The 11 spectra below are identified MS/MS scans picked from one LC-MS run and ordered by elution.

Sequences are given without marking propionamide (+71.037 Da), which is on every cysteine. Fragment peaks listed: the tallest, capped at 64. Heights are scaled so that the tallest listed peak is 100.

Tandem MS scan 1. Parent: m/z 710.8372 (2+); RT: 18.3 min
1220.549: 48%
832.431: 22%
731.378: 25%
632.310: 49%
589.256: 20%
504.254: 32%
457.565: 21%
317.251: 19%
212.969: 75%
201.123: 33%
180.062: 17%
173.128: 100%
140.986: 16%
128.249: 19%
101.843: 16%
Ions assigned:
- 504.254: y5+
- 632.310: y6+
- 731.378: y7+
- 832.431: y8+
- 1220.549: y12+
- 201.123: b2+
- 173.128: a2+
Possible sequences:
#1 SIGSDETVQGQGSR (confidence 90%)
PTMs: none | Species: Bos taurus | Observed mass: 1419.660 Da

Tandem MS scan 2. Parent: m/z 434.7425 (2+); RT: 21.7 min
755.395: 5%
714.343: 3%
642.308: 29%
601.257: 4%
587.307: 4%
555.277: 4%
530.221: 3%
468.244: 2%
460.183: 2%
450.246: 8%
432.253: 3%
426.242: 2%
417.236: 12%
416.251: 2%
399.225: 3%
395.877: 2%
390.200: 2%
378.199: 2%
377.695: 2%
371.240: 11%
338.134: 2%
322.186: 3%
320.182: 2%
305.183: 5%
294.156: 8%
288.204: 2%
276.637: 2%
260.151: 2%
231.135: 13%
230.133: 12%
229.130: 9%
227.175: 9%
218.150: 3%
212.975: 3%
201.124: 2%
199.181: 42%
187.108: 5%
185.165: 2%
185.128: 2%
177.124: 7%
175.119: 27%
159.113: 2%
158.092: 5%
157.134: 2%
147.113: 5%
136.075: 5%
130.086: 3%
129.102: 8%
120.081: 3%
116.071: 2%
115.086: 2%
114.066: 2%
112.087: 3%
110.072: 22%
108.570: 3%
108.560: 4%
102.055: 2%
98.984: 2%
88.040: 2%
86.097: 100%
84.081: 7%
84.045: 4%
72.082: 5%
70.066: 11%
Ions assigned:
- 147.113: y1+
- 218.150: y2+
- 305.183: y3+
- 468.244: y4+
- 555.277: y5+
- 642.308: y6+
- 755.395: y7+
- 378.199: y7++
- 227.175: b2+
- 129.102: y1-H2O+
- 130.086: y1-NH3+
- 201.124: y2-NH3+
- 199.181: a2+
- 338.134: internal SSY
- 84.081: immonium K-NH3
- 86.097: immonium L/I
- 136.075: immonium Y
Possible sequences:
#1 LLSSYSAK (confidence 99%)
PTMs: none | Species: Bos taurus | Observed mass: 867.470 Da

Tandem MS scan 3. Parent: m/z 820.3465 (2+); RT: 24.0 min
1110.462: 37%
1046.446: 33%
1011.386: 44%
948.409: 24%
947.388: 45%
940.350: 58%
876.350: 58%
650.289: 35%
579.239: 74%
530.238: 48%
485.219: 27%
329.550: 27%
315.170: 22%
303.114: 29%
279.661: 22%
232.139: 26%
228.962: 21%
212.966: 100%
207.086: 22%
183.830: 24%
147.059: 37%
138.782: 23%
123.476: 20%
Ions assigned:
- 232.139: y2+
- 940.350: y8+
- 1011.386: y9+
- 1110.462: y10+
- 303.114: b3+
- 530.238: b5+
- 876.350: y8-CH4SO+
- 947.388: y9-CH4SO+
Possible sequences:
#1 AGCQVVAPSDM(ox)M(ox)DGR (confidence 90%)
PTMs: oxidation on M11 and oxidation on M12 | Species: Bos taurus | Observed mass: 1638.678 Da

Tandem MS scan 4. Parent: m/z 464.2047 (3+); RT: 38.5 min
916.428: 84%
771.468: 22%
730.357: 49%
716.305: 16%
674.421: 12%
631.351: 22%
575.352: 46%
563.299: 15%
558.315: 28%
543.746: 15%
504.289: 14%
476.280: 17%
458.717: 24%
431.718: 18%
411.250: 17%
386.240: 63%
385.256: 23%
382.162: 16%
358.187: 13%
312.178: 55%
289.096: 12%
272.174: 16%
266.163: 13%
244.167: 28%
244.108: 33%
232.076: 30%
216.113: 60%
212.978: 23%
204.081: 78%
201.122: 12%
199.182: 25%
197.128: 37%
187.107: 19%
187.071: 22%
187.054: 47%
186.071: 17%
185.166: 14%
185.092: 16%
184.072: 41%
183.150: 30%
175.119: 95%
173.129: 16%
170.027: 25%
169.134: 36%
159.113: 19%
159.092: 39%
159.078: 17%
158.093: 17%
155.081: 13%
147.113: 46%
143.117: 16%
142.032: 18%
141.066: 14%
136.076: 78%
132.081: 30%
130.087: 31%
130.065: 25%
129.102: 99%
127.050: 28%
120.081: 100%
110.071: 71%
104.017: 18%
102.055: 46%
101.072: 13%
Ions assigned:
- 175.119: y1+
- 312.178: y2+
- 411.250: y3+
- 558.315: y4+
- 730.357: y6+
- 916.428: y8+
- 458.717: y8++
- 232.076: b2+
- 289.096: b3+
- 158.093: y1-NH3+
- 204.081: a2+
- 102.055: immonium E
- 110.071: immonium H
- 120.081: immonium F
- 159.092: immonium W
Possible sequences:
#1 GCGWGEGDFVHR (confidence 99%)
PTMs: only the fixed ones | Species: Bos taurus | Observed mass: 1389.592 Da

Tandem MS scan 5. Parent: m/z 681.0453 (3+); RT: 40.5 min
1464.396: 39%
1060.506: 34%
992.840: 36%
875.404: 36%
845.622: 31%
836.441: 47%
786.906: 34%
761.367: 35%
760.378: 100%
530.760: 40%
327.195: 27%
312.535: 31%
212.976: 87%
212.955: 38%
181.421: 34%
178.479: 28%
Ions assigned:
- 760.378: y6+
- 875.404: y7+
- 1060.506: y9+
- 530.760: y9++
- 786.906: y15++
- 836.441: y16++
Possible sequences:
#1 AGIKVTVAGLAGKDPVQCSR (confidence 90%)
PTMs: only the fixed ones | Species: Bos taurus | Observed mass: 2040.114 Da

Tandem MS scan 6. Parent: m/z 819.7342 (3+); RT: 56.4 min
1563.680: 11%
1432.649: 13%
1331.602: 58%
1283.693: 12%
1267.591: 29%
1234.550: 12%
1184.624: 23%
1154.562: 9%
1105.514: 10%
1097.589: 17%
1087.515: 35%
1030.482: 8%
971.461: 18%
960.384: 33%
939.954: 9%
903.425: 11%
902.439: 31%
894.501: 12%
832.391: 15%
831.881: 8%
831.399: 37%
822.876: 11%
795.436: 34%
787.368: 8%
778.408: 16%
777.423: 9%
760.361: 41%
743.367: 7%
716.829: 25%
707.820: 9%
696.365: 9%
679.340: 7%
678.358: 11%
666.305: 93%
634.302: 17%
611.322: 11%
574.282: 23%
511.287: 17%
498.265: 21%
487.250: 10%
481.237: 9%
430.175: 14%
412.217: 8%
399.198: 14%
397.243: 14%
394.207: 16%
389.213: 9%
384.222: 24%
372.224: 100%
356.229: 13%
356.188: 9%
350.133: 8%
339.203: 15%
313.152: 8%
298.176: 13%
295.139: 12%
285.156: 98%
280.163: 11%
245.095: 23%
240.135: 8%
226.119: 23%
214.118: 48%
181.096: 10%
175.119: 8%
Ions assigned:
- 372.224: y3+
- 487.250: y4+
- 574.282: y5+
- 760.361: y6+
- 831.399: y7+
- 902.439: y8+
- 1030.482: y9+
- 1087.515: y10+
- 1234.550: y11+
- 1331.602: y12+
- 666.305: y12++
- 1432.649: y13+
- 716.829: y13++
- 1563.680: y14+
- 831.881: y15++
- 214.118: b2+
- 285.156: b3+
- 384.222: b4+
- 498.265: b5+
- 696.365: b7+
- 795.436: b8+
- 894.501: b9+
- 634.302: y12-CH4SO++
- 707.820: y13-H2O++
- 822.876: y15-H2O++
- 971.461: y18-H2O++
- 481.237: b5-NH3+
- 678.358: b7-H2O+
- 679.340: b7-NH3+
- 777.423: b8-H2O+
- 778.408: b8-NH3+
- 356.229: a4+
- 226.119: internal PQ
- 245.095: internal PM(ox)
- 280.163: internal PTV-H2O
- 295.139: internal NPT-H2O
- 298.176: internal PTV
- 313.152: internal NPT
- 397.243: internal PTVV
- 399.198: internal NAVN
- 412.217: internal VNPT
- 430.175: internal PM(ox)GQ
Possible sequences:
#1 VNAVNPTVVMTPM(ox)GQAAWSDPQK (confidence 99%)
PTMs: oxidation on M13 | Species: Bos taurus | Observed mass: 2456.181 Da

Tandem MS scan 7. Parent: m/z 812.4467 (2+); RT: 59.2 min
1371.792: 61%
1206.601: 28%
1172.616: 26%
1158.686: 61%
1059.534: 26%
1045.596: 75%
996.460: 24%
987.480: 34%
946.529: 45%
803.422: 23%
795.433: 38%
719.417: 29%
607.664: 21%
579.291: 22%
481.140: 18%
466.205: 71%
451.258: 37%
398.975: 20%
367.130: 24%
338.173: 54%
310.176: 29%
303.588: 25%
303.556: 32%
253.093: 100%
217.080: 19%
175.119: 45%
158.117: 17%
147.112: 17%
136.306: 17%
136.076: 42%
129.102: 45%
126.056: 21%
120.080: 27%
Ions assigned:
- 175.119: y1+
- 946.529: y9+
- 1045.596: y10+
- 1158.686: y11+
- 1371.792: y14+
- 253.093: b2+
- 367.130: b4+
- 466.205: b5+
- 579.291: b6+
Possible sequences:
#1 DHGGVIVNITATLGTR (confidence 90%)
PTMs: none | Species: Bos taurus | Observed mass: 1622.879 Da

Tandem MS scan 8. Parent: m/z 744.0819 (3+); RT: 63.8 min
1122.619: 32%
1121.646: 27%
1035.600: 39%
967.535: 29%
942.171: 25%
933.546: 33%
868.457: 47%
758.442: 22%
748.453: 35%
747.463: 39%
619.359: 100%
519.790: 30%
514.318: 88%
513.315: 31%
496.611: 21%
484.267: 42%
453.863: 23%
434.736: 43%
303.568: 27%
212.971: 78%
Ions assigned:
- 619.359: y5+
- 747.463: y6+
- 933.546: y8+
- 1121.646: y10+
- 868.457: b9+
- 434.736: b9++
- 967.535: b10+
- 484.267: b10++
- 519.790: b11++
Possible sequences:
#1 (ac)-AASGLRQAAVAASTSVKPIFSR (confidence 90%)
PTMs: acetylation on the N-terminus | Species: Bos taurus | Observed mass: 2229.224 Da

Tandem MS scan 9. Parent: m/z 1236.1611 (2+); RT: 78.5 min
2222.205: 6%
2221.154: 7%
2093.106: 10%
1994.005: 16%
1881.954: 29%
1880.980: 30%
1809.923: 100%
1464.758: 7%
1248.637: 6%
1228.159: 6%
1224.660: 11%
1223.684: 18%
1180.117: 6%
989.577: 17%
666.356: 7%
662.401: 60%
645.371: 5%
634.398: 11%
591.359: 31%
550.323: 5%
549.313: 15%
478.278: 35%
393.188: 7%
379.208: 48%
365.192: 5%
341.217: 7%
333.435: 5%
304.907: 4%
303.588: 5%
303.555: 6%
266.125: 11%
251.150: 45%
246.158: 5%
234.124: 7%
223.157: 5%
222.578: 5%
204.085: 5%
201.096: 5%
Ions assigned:
- 246.158: y2+
- 666.356: y6+
- 989.577: y9+
- 1223.684: y11+
- 1809.923: y16+
- 1880.980: y17+
- 2093.106: y19+
- 2221.154: y20+
- 251.150: b2+
- 379.208: b3+
- 478.278: b4+
- 591.359: b5+
- 662.401: b6+
- 1248.637: b11+
- 645.371: b6-NH3+
- 223.157: a2+
- 634.398: a6+
- 266.125: internal HQ
- 341.217: internal QVL
- 365.192: internal HQV
Possible sequences:
#1 IHQVLAPSCLDSFPLLSAYVAR (confidence 90%)
PTMs: only the fixed ones | Observed mass: 2470.308 Da

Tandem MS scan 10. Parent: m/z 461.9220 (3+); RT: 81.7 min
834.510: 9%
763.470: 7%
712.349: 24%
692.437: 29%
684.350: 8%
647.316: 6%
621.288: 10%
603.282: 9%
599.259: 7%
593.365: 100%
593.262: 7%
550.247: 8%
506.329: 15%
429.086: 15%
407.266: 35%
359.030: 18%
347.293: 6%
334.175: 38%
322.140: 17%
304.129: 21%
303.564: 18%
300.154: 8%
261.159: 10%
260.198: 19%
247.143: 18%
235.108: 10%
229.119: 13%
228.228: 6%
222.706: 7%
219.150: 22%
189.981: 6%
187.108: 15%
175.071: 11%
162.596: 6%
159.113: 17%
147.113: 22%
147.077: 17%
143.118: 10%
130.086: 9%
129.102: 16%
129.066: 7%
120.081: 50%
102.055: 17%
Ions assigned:
- 147.113: y1+
- 260.198: y2+
- 407.266: y3+
- 506.329: y4+
- 593.365: y5+
- 692.437: y6+
- 763.470: y7+
- 834.510: y8+
- 175.071: b2+
- 322.140: b3+
- 550.247: b5+
- 621.288: b6+
- 129.102: y1-H2O+
- 130.086: y1-NH3+
- 304.129: b3-H2O+
- 603.282: b6-H2O+
- 147.077: a2+
- 159.113: internal VS-CO
- 187.108: internal VS
- 219.150: internal FV-CO
- 229.119: internal VE
- 235.108: internal SF
- 247.143: internal FV
- 261.159: internal FL
- 300.154: internal VEA
- 334.175: internal SFV
- 102.055: immonium E
- 120.081: immonium F
Possible sequences:
#1 SSFVEAAVSVFLK (confidence 99%)
PTMs: none | Species: Bos taurus | Observed mass: 1382.744 Da

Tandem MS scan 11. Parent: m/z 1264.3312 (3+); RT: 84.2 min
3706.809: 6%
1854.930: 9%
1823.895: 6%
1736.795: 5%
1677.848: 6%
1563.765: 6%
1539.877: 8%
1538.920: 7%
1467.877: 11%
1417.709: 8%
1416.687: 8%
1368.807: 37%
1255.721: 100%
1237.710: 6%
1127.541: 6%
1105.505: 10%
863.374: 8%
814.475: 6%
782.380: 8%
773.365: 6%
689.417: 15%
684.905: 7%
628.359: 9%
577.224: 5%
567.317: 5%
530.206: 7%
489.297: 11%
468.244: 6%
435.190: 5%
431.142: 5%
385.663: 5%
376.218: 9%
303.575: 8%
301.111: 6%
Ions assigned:
- 376.218: y3+
- 489.297: y4+
- 689.417: y6+
- 1255.721: y11+
- 628.359: y11++
- 1368.807: y12+
- 684.905: y12++
- 1467.877: y13+
- 1538.920: y14+
- 431.142: b4+
- 530.206: b5+
- 863.374: b8+
- 1105.505: b10+
- 1416.687: b13+
- 1563.765: b14+
- 782.380: b14++
- 1823.895: b16+
- 1237.710: y11-H2O+
- 301.111: internal NDA
- 468.244: internal PLEQ
Possible sequences:
#1 DAEDVYGLKNPTLFIFAENDAVIPLEQVSLLTQK (confidence 90%)
PTMs: none | Species: Bos taurus | Observed mass: 3789.972 Da

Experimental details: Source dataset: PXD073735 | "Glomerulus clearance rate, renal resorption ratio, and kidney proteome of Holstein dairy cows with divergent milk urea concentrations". Organism: Bos taurus. The sample: strain: German Holstein; material: kidney cortex and medulla; medium: total mixed ration, 15% crude protein. Digested with trypsin. Spectra were acquired on Q Exactive HF.